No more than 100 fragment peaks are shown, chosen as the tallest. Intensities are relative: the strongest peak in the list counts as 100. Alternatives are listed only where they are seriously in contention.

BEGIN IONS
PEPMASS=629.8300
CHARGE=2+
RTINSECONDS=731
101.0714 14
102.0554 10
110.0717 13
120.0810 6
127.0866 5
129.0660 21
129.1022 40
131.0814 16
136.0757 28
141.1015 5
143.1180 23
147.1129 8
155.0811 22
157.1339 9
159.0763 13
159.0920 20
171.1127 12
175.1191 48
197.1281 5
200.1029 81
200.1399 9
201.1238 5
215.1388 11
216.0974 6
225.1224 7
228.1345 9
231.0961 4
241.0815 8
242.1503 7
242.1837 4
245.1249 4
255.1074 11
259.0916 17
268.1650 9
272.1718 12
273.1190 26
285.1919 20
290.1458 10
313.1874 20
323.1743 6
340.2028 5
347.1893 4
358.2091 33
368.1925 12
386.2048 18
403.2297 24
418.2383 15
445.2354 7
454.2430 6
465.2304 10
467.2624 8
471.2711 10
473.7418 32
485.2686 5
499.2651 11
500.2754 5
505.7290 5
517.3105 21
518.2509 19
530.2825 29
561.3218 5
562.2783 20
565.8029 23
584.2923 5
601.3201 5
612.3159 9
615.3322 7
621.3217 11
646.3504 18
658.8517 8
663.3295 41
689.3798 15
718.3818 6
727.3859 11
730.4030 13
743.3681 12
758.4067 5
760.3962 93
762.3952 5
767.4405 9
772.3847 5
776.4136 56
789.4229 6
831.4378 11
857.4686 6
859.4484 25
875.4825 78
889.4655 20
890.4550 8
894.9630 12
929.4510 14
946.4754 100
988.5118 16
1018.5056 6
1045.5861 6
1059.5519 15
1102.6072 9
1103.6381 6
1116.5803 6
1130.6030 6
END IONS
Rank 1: GAALWNEVKDR
Confidence in the match: high, 99%
Modified residues: none | Chemical formula: C55H87N17O17 | Calculated monoisotopic mass: 1257.6466 Da | Error: -0.9 ppm | Backbone bonds with an ion: 10 of 10 | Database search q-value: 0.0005 | Measured neutral mass: 1257.645 Da
Peak labels: 175.1191: y1 +R; 290.1458: y2 +D; 418.2383: y3 +K; 517.3105: y4 +V; 646.3504: y5 +E; 760.3962: y6 +N; 946.4754: y7 +W; 473.7418: y7 2+; 1059.5519: y8 +L; 530.2825: y8 2+; 1130.6030: y9 +A; 565.8029: y9 2+; 601.3201: y10 2+ +A; 129.0660: b2 +GA; 200.1029: b3 +A; 313.1874: b4 +L; 499.2651: b5 +W; 273.1190: y2-NH3; 743.3681: y6-NH3; 929.4510: y7-NH3; 465.2304: y7-NH3 2+; 101.0714: a2; 285.1919: a4; 471.2711: a5; 621.3217: precursor-NH3 2+; 102.0554: imm E; 159.0920: imm W

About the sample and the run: The digest was prepared with trypsin. Instrument: Q Exactive HF.